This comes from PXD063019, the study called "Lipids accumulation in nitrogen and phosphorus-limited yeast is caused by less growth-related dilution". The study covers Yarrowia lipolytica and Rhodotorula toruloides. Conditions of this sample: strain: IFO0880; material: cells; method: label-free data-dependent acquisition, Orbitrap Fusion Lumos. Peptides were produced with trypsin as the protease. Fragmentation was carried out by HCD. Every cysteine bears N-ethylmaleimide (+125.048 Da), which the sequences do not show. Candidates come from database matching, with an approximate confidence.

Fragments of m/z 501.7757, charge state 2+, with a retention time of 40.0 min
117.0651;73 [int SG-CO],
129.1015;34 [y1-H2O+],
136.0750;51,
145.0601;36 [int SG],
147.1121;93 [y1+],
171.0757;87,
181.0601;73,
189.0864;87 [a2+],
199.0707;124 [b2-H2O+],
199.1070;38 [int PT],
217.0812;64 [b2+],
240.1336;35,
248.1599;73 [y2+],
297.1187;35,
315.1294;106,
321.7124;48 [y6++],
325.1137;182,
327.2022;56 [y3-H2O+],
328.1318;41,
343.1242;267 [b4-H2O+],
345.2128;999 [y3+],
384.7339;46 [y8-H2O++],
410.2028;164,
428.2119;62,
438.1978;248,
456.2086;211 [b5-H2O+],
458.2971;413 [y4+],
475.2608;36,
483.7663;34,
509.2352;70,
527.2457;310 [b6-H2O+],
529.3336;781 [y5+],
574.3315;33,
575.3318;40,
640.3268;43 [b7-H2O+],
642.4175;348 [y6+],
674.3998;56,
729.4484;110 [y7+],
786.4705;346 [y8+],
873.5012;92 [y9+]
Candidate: ESGSLALPTK
Estimated confidence: 0.99
Theoretical neutral mass: 1001.5393 Da
Error: -2.5 ppm
Backbone bonds with an ion: 9 of 9
Observed mass: 1001.537 Da